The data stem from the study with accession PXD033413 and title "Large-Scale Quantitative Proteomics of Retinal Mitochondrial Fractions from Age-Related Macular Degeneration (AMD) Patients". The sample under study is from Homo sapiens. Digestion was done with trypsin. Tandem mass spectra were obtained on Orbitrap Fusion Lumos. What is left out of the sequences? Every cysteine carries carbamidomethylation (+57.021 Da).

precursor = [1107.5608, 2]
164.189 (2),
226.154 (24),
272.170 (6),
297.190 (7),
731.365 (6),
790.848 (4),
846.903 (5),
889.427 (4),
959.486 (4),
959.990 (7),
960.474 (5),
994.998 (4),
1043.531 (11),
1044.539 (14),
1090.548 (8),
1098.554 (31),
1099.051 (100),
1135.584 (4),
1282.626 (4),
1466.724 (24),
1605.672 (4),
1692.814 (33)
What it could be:
* QPAPKPEPSFSEYASVQVPR (good, 90%)
Matched intensity: 87% | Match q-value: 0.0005 | Protein: Tyrosine-protein phosphatase non-receptor type substrate 1 (SIRPA, P78324) | Residues: 484-503 | Order not shown by the fragments: P4-K5, P6-E7, P8-S9, S11-V18, P19-R20
Ions assigned: [(226.154, "int. PK"), (272.170, "y2+"), (297.190, "int. APK"), (731.365, "b7-NH3+"), (846.903, "y15++"), (959.486, "y17++"), (959.990, "y17++ isotope"), (994.998, "y18++"), (1043.531, "y19++"), (1098.554, "p-H2O++"), (1099.051, "p-NH3++"), (1135.584, "y10+"), (1282.626, "y11+"), (1466.724, "y13+"), (1692.814, "y15+")]